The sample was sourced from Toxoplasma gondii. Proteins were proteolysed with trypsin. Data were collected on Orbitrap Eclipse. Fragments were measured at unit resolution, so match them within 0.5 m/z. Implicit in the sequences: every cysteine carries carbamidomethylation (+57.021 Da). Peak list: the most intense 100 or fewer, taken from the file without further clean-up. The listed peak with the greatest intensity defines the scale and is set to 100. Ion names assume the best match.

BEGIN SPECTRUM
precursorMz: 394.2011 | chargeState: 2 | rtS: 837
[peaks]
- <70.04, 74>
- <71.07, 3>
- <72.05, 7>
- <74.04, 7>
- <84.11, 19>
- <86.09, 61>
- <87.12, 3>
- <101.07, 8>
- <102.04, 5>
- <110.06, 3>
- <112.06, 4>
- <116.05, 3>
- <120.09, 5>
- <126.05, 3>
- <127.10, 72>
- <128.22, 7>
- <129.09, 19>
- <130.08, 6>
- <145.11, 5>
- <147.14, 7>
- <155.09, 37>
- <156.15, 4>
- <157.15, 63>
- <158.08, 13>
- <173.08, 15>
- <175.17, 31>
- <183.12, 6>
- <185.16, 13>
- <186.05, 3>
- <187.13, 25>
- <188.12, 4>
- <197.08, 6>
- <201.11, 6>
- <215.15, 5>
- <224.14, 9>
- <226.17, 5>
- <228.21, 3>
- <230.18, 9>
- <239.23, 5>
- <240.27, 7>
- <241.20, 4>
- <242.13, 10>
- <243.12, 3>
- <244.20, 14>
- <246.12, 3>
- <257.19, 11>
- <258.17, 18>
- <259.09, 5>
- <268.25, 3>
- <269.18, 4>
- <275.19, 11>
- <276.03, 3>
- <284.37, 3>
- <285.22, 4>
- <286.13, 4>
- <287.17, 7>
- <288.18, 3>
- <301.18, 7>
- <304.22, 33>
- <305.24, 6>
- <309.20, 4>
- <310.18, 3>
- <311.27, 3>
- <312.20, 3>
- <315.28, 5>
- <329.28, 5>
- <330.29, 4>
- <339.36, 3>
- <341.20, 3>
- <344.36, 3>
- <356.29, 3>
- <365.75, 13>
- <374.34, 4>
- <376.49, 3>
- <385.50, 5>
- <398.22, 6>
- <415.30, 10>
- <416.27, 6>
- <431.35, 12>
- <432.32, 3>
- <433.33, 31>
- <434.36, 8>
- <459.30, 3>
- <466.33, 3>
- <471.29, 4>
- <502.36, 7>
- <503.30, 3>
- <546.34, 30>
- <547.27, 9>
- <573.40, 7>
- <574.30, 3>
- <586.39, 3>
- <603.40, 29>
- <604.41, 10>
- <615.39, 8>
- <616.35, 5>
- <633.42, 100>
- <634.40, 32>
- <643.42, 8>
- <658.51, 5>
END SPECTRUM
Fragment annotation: 175.17 y1 | 304.22 y2 | 433.33 y3 | 546.34 y4 | 633.42 y5 | 365.75 y6 2+ | 155.09 b2 | 242.13 b3 | 157.15 y1-H2O | 287.17 y2-NH3 | 415.30 y3-H2O | 615.39 y5-H2O | 224.14 b3-H2O | 127.10 a2 | 70.04 imm. P | 86.09 imm. L/I | 434.36 y3 iso1 | 547.27 y4 iso1 | 634.40 y5 iso1
First choice: GPSLEER [99%]
PTMs: none | Elemental formula: C32H54N10O13 | Calculated monoisotopic mass: 786.3872 Da | Precursor mass error: +0.6 ppm | Explained intensity: 55% | Bond coverage: 6 of 6 | Order not fixed by the main ion series: none